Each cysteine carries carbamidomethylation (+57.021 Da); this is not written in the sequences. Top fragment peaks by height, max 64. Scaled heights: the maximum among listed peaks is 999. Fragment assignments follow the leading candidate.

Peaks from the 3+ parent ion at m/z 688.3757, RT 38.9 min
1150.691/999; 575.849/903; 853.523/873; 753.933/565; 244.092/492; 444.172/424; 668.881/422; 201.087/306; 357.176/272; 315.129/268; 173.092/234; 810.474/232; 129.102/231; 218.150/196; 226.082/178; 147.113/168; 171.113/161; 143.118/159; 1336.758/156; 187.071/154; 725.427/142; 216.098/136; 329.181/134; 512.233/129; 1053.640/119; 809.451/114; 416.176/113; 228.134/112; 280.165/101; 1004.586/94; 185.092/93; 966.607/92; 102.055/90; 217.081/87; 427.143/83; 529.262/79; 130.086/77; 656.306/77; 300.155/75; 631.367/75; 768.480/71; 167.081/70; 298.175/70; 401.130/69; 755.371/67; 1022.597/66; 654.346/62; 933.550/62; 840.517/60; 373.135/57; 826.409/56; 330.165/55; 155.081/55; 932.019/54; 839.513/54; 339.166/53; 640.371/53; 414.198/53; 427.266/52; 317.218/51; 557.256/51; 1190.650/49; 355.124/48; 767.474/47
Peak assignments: 147.113 -> y1, 218.150 -> y2, 317.218 -> y3, 853.523 -> y8, 427.266 -> y8 2+, 966.607 -> y9, 1053.640 -> y10, 1150.691 -> y11, 575.849 -> y11 2+, 640.371 -> y12 2+, 1336.758 -> y13, 668.881 -> y13 2+, 725.427 -> y14 2+, 753.933 -> y15 2+, 810.474 -> y16 2+, 932.019 -> y18 2+, 201.087 -> b2, 315.129 -> b3, 444.172 -> b4, 557.256 -> b5, 129.102 -> y1-H2O, 130.086 -> y1-NH3, 631.367 -> y12-H2O 2+, 427.143 -> b4-NH3, 173.092 -> a2, 416.176 -> a4, 529.262 -> a5, 143.118 -> int. IG-CO, 167.081 -> int. PS-H2O, 171.113 -> int. IG, 185.092 -> int. PS, 187.071 -> int. GE, 216.098 -> int. EN-CO, 226.082 -> int. EN-H2O, 228.134 -> int. GIG, 244.092 -> int. EN, 280.165 -> int. PSL-H2O, 298.175 -> int. PSL, 300.155 -> int. EIG, 339.166 -> int. NEI-H2O, 355.124 -> int. ENE-H2O, 357.176 -> int. NEI, 373.135 -> int. ENE, 414.198 -> int. NEIG, 102.055 -> immonium E
Peptide: AENEIGIGEPSLPSRPVVAK
Estimated confidence: 99%
PTMs: none
Formula: C90H151N25O30
Precursor error: -0.3 ppm
Intensity explained: 87%
Bonds covered: 14 of 19
Protein match: Titin (TTN, Q8WZ42)
Location: 19399-19418
Neutral mass: 2062.105 Da
Residues the ladder does not order: A1-E2, P13-V17

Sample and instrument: The sample was sourced from Homo sapiens. Sample details: material: right atrium biopsy; clinical group: mitral valve regurgitation; fraction: 9. The sample was digested using trypsin. Spectra were recorded on Q Exactive using HCD fragmentation.